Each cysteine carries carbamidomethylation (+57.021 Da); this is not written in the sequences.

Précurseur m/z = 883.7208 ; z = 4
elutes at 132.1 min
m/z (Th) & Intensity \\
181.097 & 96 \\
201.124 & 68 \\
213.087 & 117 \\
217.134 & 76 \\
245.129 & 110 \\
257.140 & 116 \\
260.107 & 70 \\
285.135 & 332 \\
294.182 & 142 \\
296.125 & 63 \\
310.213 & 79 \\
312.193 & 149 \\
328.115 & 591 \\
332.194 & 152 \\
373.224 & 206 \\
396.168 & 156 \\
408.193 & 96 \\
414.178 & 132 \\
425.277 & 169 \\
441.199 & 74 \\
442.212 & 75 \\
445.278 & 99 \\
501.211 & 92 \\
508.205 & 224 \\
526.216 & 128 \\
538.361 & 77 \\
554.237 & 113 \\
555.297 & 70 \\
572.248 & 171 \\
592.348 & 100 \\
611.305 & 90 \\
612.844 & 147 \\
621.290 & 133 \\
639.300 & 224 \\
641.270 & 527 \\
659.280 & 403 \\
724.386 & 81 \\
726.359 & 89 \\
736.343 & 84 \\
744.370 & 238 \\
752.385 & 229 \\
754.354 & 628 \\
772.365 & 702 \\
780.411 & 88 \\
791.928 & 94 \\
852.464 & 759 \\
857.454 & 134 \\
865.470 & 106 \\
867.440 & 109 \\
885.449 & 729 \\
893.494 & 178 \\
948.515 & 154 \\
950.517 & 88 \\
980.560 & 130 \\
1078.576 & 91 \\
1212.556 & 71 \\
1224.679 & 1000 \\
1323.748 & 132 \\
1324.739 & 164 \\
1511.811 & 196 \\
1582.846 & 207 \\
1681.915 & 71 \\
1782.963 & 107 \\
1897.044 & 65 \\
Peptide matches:
- HFESASLIPDDPTLLLTVAGMVPFKPYFLGQK	near certain, 99%
Elemental formula: C167H255N37O45S; Calculated monoisotopic mass: 3530.8524 Da; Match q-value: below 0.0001; Protein: Alanine--tRNA ligase (alaS, Q8RFJ8); Residues: 22-53; Measured neutral mass: 3530.854 Da
Peak assignments: y10 = 1224.679; y7 = 852.464; b8 = 885.449; b7 = 772.365; b7-18 = 754.354; PDD internal = 328.115; b6-18 = 641.270; b6 = 659.280; b2 = 285.135; a7 = 744.370; PDDPTL internal = 639.300; y14 = 1582.846; PFK internal = 373.224; y13 = 1511.811; b5 = 572.248; PTLL internal = 425.277; b3-18 = 396.168; y3 = 332.194; PTL internal = 312.193; y10^2+ = 612.844; PTL-18 internal = 294.182; a8 = 857.454; y11 = 1323.748; b3 = 414.178; y8 = 980.560; PDDPT internal = 526.216; PD internal = 213.087; a2 = 257.140; b5-18 = 554.237; PF internal = 245.129; b8-18 = 867.440; y16 = 1782.963; y5 = 592.348; y4 = 445.278; PYF internal = 408.193; y14^2+ = 791.928; b4 = 501.211; PFKPYF internal = 780.411; PTLLL internal = 538.361; PF-28 internal = 217.134; IPDD internal = 441.199; b11 = 1212.556; y15 = 1681.915; AGM internal = 260.107; SL internal = 201.124

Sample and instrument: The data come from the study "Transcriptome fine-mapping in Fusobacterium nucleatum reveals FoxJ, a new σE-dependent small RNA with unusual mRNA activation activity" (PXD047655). The sample is from Fusobacterium nucleatum subsp. nucleatum ATCC 23726. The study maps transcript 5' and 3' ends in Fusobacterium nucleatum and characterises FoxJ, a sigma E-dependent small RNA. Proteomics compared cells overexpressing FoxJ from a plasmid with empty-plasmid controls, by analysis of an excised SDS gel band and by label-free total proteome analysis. Digestion: trypsin. Fragment spectra were generated by HCD and measured on Orbitrap Fusion.